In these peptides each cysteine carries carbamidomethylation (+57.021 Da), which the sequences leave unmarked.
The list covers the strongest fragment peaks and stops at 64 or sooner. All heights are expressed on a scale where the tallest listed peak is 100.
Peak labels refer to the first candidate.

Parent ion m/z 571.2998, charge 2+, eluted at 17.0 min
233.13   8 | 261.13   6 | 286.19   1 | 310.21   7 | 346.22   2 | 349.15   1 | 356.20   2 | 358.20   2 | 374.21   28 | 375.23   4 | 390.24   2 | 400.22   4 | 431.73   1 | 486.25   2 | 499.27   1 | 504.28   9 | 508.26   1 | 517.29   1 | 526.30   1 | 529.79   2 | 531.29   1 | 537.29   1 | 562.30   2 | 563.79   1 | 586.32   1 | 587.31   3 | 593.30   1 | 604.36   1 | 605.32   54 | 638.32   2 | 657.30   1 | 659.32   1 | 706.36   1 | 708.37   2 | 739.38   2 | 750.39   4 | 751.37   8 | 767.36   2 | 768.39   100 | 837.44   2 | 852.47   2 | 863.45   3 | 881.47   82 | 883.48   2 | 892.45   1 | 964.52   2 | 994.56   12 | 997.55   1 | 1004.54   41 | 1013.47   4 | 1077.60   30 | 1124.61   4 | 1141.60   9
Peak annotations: 233.13 [a2] | 261.13 [b2] | 310.21 [b3-64] | 346.22 [a3] | 356.20 [b3-18] | 374.21 [b3] | 375.23 [y3] | 390.24 [int LLY] | 504.28 [y4] | 562.30 [parent-18(2+)] | 587.31 [y5-18] | 605.32 [y5] | 638.32 [b5] | 750.39 [y6-18] | 751.37 [y6-17] | 767.36 [b6] | 768.39 [y6] | 863.45 [y7-18] | 881.47 [y7] | 994.56 [y8] | 1141.60 [parent]
Match: M[+15.9949]LLYTEVTR
Assignment confidence: confident, 99%
Mods: oxidation on M1
Chemical formula: C50H84N12O16S
Calculated mass: 1140.5849 Da
Error: +0.1 ppm
Intensity explained: 74%
Cleavages seen: 6 of 8
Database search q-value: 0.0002

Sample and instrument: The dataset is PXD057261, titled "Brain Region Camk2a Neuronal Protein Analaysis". Organism of origin: Mus musculus. Experimental condition: extract: BONCAT-labelled protein enrichment (DBCO beads). Cleavage enzyme: trypsin. Source instrument: timsTOF Pro.